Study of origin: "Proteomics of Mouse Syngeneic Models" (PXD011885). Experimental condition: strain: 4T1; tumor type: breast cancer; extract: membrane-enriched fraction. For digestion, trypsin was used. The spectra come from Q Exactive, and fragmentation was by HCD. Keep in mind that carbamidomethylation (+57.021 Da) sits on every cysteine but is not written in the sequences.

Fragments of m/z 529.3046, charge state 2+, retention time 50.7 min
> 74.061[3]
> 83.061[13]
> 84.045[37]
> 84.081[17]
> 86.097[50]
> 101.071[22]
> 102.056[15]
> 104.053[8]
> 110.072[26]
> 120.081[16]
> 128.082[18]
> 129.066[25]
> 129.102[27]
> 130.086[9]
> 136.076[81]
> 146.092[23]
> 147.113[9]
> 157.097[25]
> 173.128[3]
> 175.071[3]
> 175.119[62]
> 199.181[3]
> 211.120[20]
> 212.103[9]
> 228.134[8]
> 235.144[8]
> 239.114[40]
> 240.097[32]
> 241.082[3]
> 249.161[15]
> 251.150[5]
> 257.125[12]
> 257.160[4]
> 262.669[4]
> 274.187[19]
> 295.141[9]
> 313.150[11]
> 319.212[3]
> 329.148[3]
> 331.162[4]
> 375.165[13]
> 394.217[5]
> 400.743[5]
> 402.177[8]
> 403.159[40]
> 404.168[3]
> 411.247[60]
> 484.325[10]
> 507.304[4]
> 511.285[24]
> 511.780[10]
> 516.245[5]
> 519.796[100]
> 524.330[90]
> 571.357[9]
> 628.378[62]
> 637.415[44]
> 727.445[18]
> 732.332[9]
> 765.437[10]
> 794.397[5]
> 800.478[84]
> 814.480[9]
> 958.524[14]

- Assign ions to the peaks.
  y1: 175.119
y2: 274.187
y4: 484.325
y5: 571.357
y6: 628.378
y7: 727.445
y8: 814.480
y10: 958.524
b2: 157.097
b4: 331.162
y2-NH3: 257.160
b4-H2O: 313.150
a2: 129.102
imm(L/I): 86.097

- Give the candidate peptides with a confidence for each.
  VGSSVGSPIVR, probability 99%
Another precursor seems to contribute: QQYILHVR, 2+, precursor 528.80. Ions: b2 257.125, y3 411.247, y4 524.330, y5 637.415, y6 800.478